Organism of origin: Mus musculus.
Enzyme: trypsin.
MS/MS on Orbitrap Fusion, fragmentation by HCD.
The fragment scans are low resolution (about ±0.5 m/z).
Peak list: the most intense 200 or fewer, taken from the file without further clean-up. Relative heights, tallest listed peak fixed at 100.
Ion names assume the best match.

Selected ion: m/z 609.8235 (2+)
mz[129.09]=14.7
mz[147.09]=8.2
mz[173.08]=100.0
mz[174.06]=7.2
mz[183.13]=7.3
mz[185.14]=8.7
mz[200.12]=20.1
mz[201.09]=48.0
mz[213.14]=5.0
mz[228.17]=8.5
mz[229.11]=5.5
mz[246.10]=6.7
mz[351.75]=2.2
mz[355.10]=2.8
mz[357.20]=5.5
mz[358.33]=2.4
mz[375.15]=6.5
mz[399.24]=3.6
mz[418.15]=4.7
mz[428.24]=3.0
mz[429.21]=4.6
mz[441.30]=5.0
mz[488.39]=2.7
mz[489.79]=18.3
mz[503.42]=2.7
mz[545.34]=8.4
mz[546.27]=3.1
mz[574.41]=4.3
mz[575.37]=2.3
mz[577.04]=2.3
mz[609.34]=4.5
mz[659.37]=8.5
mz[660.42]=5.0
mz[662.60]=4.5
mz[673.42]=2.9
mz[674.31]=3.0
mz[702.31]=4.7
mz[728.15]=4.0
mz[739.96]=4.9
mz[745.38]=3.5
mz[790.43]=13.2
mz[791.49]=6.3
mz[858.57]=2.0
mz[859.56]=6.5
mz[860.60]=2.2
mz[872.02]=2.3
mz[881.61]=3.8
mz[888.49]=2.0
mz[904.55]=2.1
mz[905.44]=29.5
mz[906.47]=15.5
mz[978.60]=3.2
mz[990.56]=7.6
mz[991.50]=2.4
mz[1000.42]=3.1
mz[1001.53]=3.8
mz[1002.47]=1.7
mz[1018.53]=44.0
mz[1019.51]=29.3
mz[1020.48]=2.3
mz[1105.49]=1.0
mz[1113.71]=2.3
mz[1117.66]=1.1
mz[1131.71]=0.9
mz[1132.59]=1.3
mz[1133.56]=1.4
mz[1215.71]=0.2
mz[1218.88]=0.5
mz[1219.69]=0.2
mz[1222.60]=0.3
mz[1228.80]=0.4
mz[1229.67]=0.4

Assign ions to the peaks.
* 147.09 = y1
* 246.10 = y2
* 375.15 = y3
* 488.39 = y4
* 545.34 = y5
* 659.37 = y6
* 790.43 = y7
* 905.44 = y8
* 1018.53 = y9
* 201.09 = b2
* 429.21 = b4
* 674.31 = b6
* 129.09 = y1-H2O
* 228.17 = y2-H2O
* 357.20 = y3-H2O
* 1000.42 = y9-H2O
* 1001.53 = y9-NH3
* 183.13 = b2-H2O
* 173.08 = a2
* 546.27 = y5 M+1
* 791.49 = y7 M+1
* 906.47 = y8 M+1
* 1002.47 = y9-NH3 M+1
* 1019.51 = y9 M+1

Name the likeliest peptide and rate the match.
TVIDMNGIEVK
Certainty: 99%
Alternative assignments: -

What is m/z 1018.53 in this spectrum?
For m/z 1018.53, the assignment is y9: the last 9 residues (IDMNGIEVK), charge 1+.

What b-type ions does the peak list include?
b2, b4 and b6.